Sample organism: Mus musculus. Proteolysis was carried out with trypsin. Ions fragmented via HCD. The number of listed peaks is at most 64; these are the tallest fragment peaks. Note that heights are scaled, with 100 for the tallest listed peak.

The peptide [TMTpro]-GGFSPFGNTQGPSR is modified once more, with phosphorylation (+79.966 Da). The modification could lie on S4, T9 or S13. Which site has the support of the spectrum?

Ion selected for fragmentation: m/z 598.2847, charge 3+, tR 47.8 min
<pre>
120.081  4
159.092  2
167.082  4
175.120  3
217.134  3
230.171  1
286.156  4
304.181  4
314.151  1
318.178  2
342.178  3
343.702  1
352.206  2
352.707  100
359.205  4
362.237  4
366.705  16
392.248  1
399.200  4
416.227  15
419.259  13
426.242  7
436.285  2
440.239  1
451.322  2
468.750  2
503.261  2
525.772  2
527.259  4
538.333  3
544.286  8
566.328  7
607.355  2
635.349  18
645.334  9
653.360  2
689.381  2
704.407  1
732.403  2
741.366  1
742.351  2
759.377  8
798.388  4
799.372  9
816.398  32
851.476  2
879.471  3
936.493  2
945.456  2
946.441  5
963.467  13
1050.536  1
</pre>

Modification at S4 explains y6+ at 645.334, y8+ at 816.398 and y9+ at 963.467; modification at T9 does not. y4+ at 416.227, y8+ at 816.398 and y9+ at 963.467 can be explained by S4 but not by S13. The modification is placed on S4, which gives [TMTpro]-GGFS[Phospho]PFGNTQGPSR.

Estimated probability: 99%
Annotation: immonium F at 120.081; y1+ at 175.120; y3-NH3+ at 342.178; y3+ at 359.205; b1+ at 362.237; y4-NH3+ at 399.200; y4+ at 416.227; b2+ at 419.259; y5-NH3+ at 527.259; a3+ at 538.333; y5+ at 544.286; b3+ at 566.328; b4-H3PO4+ at 635.349; y6+ at 645.334; b5-H3PO4+ at 732.403; y7-H2O+ at 741.366; y7-NH3+ at 742.351; y7+ at 759.377; y8-H2O+ at 798.388; y8-NH3+ at 799.372; y8+ at 816.398; b6-H3PO4+ at 879.471; b7-H3PO4+ at 936.493; y9-H2O+ at 945.456; y9-NH3+ at 946.441; y9+ at 963.467; b8-H3PO4+ at 1050.536